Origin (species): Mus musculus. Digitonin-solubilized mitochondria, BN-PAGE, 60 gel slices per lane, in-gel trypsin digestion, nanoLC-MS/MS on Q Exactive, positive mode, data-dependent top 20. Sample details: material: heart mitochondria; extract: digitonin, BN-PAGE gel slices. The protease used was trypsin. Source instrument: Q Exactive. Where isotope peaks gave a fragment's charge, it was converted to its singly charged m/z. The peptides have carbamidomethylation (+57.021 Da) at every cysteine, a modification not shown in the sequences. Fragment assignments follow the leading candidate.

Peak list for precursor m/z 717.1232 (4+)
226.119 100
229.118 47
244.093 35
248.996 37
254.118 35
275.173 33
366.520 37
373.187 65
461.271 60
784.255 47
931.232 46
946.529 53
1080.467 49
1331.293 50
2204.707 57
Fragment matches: y2+ +QK 275.17, y4+ +SV 461.27, y8+ 946.53
Interpretation: AGLSLKDM[Oxidation]DLIDVNEAFAPQFLSVQK (60%)